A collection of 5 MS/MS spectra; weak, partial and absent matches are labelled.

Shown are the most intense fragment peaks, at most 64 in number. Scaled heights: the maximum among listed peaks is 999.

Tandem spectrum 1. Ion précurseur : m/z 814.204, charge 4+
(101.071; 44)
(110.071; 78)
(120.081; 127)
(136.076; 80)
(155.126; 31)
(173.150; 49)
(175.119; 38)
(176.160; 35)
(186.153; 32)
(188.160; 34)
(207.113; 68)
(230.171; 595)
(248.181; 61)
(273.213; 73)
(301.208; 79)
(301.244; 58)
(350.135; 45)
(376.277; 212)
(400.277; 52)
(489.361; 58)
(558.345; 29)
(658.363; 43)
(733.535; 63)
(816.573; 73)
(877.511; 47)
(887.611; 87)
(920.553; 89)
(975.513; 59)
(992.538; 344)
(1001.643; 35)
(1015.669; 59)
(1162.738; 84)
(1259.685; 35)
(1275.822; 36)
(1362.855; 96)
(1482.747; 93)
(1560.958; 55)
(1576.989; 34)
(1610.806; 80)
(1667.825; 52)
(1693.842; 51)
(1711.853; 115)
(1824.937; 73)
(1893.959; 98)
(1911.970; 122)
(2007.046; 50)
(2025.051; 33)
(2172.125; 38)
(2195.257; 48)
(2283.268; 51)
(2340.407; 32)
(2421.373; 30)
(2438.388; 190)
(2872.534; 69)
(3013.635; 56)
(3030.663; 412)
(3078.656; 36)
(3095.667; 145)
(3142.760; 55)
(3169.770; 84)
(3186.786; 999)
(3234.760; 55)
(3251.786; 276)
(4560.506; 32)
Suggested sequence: (+229.16)-AVTGYRDPYTEQTISLFQAM(+15.99)K(+229.16)K(+229.16) picked at isotope +3 (98%)
Molecular formula: C138[13C]12H239N32[15N]3O42S
Monoisotopic mass: 3249.7676 Da
Bonds covered: 14 of 21
Protein: Plectin (PLEC, Q15149)
Residues: 3904-3925
Peaks accounted for: 230.17 (cleaved tag), 992.54 (b7), 376.28 (y1), 120.08 (imm F), 1911.97 (b15), 1711.85 (b13), 1893.96 (b15-H2O), 1362.86 (y8-CH4SO), 1482.75 (b11), 887.61 (y4-CH4SO), 1162.74 (y6-CH4SO), 136.08 (imm Y), 1610.81 (b12), 301.21 (b1), 273.21 (a1), 816.57 (y3-CH4SO), 1824.94 (b14), 733.54 (y2), 975.51 (b7-NH3), 1015.67 (y5-CH4SO), 400.28 (b2), 1693.84 (b13-H2O), 2007.05 (b16-H2O), 2195.26 (y15-CH4SO), 877.51 (b6), 101.07 (imm Q), 2172.13 (b17), 1275.82 (y7-CH4SO), 1576.99 (y10-CH4SO), 2025.05 (b16), 558.35 (b4)

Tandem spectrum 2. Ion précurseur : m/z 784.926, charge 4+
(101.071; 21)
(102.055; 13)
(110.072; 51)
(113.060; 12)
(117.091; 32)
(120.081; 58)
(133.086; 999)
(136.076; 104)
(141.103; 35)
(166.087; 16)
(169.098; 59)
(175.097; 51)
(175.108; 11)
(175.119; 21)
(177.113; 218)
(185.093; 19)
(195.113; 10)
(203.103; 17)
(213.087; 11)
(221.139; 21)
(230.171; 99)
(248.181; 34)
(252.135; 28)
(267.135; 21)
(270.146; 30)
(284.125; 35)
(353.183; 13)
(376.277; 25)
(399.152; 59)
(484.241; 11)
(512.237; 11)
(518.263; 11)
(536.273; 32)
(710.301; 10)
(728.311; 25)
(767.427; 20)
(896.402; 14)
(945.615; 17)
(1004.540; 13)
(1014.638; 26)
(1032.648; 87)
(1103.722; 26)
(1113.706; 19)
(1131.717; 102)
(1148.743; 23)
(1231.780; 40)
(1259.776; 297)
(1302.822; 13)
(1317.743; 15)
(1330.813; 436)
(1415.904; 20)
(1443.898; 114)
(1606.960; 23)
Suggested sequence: (+229.16)-K(+229.16)GSITSVQAIYVPADDLTDPAPATTF (90%)
Molecular formula: C136[13C]8H228N30[15N]2O45
Monoisotopic mass: 3135.6745 Da
Bonds covered: 10 of 25
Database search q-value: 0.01
Protein: ATP synthase F(1) complex subunit beta, mitochondrial (ATP5F1B, P06576)
Residues: 351-376
Cleavage: one end was not made by the enzyme
Peaks accounted for: 1330.81 (b9), 1259.78 (b8), 1443.90 (b10), 136.08 (imm Y), 1131.72 (b7), 230.17 (cleaved tag), 1032.65 (b6), 399.15 (internal PADD), 120.08 (imm F), 1231.78 (a8), 284.13 (internal PAD), 536.27 (y5), 270.15 (internal PAT), 252.14 (internal PAT-H2O), 1103.72 (a7), 1014.64 (b6-H2O), 1606.96 (b11), 101.07 (imm Q), 267.14 (y2), 1415.90 (a10), 1113.71 (b7-H2O), 945.62 (b5), 166.09 (y1), 1302.82 (a9), 518.26 (y5-H2O), 512.24 (internal PADDL)

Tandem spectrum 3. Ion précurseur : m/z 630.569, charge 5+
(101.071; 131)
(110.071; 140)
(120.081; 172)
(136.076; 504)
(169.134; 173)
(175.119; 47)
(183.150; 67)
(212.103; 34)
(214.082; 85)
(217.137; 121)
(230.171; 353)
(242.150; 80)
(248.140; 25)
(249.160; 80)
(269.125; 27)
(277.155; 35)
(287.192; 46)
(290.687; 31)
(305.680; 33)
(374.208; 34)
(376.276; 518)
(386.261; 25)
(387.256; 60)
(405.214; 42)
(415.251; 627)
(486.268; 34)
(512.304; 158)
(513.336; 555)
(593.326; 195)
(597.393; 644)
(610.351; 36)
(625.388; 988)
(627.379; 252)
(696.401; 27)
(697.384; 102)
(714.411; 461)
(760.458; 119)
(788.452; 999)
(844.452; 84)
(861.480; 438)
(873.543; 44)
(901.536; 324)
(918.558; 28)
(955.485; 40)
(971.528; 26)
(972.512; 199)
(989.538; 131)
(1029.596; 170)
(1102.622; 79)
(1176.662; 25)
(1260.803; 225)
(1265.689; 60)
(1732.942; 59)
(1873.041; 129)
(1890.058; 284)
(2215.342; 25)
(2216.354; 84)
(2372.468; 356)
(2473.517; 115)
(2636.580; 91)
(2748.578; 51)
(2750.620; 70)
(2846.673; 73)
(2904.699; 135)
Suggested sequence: IMGPNYTPGK(+229.16)K(+229.16)EDLYLK(+229.16)PIQR (60%)
Peaks accounted for: 136.08 (imm Y), 2372.47 (y14), 230.17 (cleaved tag), 2904.70 (y19), 101.07 (imm Q), 217.14 (a2), 2473.52 (y15), 2636.58 (y16), 2846.67 (b19), 2750.62 (y17), 175.12 (y1)

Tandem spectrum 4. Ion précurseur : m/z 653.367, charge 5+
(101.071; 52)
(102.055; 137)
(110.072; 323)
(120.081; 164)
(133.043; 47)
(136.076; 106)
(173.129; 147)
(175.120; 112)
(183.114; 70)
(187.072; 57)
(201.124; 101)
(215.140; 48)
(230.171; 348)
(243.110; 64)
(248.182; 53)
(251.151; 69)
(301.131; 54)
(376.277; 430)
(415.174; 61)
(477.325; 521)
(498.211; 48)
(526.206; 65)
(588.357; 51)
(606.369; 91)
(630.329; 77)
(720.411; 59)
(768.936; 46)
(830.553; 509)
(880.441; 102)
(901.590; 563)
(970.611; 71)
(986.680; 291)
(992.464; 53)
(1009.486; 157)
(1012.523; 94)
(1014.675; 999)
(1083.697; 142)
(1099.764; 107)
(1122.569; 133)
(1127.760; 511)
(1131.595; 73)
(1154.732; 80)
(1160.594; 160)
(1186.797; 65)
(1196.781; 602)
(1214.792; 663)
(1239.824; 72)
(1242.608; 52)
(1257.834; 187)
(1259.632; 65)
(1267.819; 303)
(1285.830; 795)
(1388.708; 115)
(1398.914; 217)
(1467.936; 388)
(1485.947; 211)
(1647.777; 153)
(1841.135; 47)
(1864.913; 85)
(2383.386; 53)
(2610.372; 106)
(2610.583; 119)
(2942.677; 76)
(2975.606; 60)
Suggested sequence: K(+229.16)K(+229.16)DALLSALSIQNYHLEC(+57.02)NETK(+229.16) (99%)
Molecular formula: C135[13C]12H243N34[15N]3O43S
Monoisotopic mass: 3261.8000 Da
Bonds covered: 17 of 21
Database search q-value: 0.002
Protein: Spectrin beta chain, non-erythrocytic 1 (SPTBN1, Q01082)
Residues: 947-968
Peaks accounted for: 1014.68 (b5), 1285.83 (b8), 1214.79 (b7), 1196.78 (b7-H2O), 901.59 (b4), 477.33 (y2), 1127.76 (b6), 830.55 (b3), 376.28 (y1), 1467.94 (b10-H2O), 230.17 (cleaved tag), 110.07 (imm H), 1267.82 (b8-H2O), 986.68 (a5), 1398.91 (b9), 1485.95 (b10), 1257.83 (a8), 1009.49 (y6), 1647.78 (y11-NH3), 173.13 (internal LS-CO), 102.06 (imm E), 1122.57 (y7), 1099.76 (a6), 136.08 (imm Y), 880.44 (y5), 201.12 (internal LS), 606.37 (y3), 1864.91 (y13), 183.11 (internal LS-H2O), 251.15 (internal HL), 1186.80 (a7), 1259.63 (y8), 243.11 (internal QN), 415.17 (internal NYH), 720.41 (y4), 187.07 (internal DA), 301.13 (internal YH), 992.46 (y6-NH3), 2383.39 (b17), 101.07 (imm Q), 1242.61 (y8-NH3), 588.36 (y3-H2O), 1841.14 (b13), 133.04 (imm C(cam))

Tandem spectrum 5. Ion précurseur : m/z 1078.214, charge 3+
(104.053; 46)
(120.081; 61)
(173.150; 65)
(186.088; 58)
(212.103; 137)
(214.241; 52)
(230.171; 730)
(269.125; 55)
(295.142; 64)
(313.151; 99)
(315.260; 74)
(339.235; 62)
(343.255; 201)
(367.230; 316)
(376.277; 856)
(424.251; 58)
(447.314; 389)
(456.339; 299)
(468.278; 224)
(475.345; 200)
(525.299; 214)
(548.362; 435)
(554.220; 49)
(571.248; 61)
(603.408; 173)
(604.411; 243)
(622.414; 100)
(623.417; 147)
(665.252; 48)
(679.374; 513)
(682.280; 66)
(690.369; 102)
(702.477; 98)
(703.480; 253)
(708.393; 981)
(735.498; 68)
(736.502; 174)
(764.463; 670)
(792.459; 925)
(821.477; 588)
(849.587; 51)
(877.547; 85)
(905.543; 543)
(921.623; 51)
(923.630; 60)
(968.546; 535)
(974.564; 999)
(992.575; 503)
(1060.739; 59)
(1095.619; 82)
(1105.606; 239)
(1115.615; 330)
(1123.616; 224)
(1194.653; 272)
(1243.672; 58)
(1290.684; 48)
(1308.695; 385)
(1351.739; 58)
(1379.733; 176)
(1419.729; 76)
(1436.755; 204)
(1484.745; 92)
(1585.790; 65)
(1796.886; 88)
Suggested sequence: (+229.16)-HTGPGILSMANAGPNTN(-17.03)GSQFFIC(+57.02)TAK(+229.16) (55%); or (+229.16)-HTGPGILSMANAGPN(-17.03)TNGSQFFIC(+57.02)TAK(+229.16) (10%)
Peaks accounted for under the best match: 974.56 (b8-H2O), 708.39 (y4), 792.46 (b6), 376.28 (y1), 230.17 (cleaved tag), 764.46 (a6), 821.48 (y5), 905.54 (b7), 968.55 (y6), 679.37 (b5), 992.58 (b8), 548.36 (y3), 447.31 (y2), 1308.70 (b11), 1115.62 (y7), 367.23 (b1), 1194.65 (b10), 1105.61 (b9-H2O), 468.28 (b2), 1123.62 (b9), 525.30 (b3), 1436.76 (b13), 1379.73 (b12), 212.10 (internal PN), 690.37 (b12 2+), 313.15 (internal PNT), 1484.75 (y11), 1796.89 (y14), 877.55 (a7), 1095.62 (a9), 1419.73 (b13-NH3), 1585.79 (y12), 295.14 (internal FF), 339.24 (a1), 120.08 (imm F), 186.09 (internal AN), 1243.67 (y8), 1351.74 (a12), 269.13 (internal GPN), 554.22 (internal PNTN(-17.03)GS), 1290.68 (b11-H2O), 104.05 (imm M)

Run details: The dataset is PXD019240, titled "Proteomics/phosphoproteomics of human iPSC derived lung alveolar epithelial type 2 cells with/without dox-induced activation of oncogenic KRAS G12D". Sample source (organism): Homo sapiens. Proteins were subjected to digestion with trypsin. Instrument = Q Exactive HF-X. Fragment m/z values are singly charged equivalents where a charge could be assigned, and as recorded otherwise.